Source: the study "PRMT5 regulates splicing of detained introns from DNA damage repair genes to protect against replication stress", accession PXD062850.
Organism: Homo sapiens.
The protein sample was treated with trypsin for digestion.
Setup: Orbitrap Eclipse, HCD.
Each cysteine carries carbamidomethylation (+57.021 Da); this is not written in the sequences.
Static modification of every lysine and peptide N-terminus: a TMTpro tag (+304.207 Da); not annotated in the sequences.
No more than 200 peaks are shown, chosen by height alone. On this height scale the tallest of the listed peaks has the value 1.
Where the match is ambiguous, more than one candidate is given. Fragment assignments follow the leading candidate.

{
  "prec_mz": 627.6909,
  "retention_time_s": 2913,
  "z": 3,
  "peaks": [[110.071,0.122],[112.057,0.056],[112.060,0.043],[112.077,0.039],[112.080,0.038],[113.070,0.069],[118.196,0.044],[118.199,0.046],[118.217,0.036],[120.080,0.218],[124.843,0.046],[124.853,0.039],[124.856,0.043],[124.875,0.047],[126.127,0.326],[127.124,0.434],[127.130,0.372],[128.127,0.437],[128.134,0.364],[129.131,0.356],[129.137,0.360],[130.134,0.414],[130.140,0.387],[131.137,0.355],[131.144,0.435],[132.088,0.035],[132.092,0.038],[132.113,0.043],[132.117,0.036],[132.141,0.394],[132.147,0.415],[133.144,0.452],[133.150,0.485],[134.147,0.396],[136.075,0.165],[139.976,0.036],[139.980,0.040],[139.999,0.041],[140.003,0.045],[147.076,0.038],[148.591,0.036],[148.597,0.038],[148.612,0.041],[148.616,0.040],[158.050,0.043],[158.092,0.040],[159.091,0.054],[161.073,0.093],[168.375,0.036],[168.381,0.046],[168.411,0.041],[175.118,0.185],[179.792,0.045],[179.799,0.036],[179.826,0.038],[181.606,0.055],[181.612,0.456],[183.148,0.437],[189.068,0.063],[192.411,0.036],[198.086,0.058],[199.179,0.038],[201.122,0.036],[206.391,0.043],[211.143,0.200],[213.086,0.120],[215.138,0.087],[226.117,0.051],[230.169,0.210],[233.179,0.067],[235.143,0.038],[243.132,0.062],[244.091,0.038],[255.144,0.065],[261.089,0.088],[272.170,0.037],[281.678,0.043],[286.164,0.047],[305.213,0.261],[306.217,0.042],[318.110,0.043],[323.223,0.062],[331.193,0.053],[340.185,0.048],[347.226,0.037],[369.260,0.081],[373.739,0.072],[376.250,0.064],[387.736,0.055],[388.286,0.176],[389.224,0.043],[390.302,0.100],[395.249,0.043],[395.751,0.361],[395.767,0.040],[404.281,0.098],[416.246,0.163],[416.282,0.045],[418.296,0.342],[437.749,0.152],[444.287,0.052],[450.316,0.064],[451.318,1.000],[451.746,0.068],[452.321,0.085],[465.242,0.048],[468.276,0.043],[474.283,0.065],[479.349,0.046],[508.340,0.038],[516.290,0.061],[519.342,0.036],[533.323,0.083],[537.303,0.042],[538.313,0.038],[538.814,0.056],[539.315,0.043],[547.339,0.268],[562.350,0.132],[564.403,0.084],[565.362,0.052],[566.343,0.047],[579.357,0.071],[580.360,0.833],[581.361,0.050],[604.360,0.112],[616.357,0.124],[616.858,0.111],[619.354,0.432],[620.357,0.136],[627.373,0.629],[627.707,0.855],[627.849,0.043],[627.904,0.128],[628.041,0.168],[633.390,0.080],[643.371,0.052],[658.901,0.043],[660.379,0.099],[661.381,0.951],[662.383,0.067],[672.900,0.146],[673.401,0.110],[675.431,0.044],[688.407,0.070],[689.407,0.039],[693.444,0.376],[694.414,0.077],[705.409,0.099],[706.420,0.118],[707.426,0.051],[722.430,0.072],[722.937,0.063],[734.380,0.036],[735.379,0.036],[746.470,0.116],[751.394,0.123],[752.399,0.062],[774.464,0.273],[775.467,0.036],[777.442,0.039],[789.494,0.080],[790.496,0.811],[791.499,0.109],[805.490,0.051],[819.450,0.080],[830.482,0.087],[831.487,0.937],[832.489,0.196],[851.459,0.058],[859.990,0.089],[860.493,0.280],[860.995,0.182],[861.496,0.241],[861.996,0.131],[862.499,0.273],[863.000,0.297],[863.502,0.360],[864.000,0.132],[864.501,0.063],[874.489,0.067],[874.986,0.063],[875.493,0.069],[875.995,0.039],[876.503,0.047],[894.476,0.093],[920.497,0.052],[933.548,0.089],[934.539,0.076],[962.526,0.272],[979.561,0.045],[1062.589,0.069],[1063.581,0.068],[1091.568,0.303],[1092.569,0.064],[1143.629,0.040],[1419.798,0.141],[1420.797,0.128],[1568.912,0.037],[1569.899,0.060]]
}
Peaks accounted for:
451.318  y1
661.381  b3
831.487  b5
580.360  y2
790.496  y4
133.150  tag reporter
133.144  tag reporter
128.127  tag reporter
183.148  internal PL-CO
131.144  tag reporter
127.124  tag reporter
132.147  tag reporter
130.134  tag reporter
134.147  tag reporter
132.141  tag reporter
130.140  tag reporter
693.444  y3
127.130  tag reporter
128.134  tag reporter
395.751  y4^2
129.137  tag reporter
129.131  tag reporter
131.137  tag reporter
418.296  b1
126.127  tag reporter
1091.568  b7
774.464  b4
962.526  b6
547.339  b2
305.213  tag ion
211.143  internal PL
832.489  b5 iso1
562.350  y2-H2O
746.470  a4
791.499  y4 iso1
390.302  a1
161.073  internal GM-CO
261.089  internal ME
215.138  internal LE-CO
452.321  y1 iso1
633.390  a3
1063.581  a7
662.383  b3 iso1
1092.569  b7 iso1
189.068  internal GM
243.132  internal LE
643.371  b3-H2O
581.361  y2 iso1
340.185  internal EPL
675.431  y3-H2O
281.678  y2-H2O^2
318.110  internal GME
306.217  tag ion iso1
244.091  internal EN
347.226  y3^2
519.342  a2
775.467  b4 iso1
Suggested sequence: LENIGMEPLEK (very strong, 99%)
Modifications: only the fixed ones
Calculated monoisotopic mass: 1880.0574 Da
Bond coverage: 10 of 10
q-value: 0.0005
Order not fixed by the main ion series: none
Looks chimeric with: VEATNTLIDPAYLR, 3+, precursor 627.35. Ions: y1 175.118, b2 533.323, b3 604.360, y5 619.354, b4 705.409, y6 734.380, b5 819.450, b6 920.497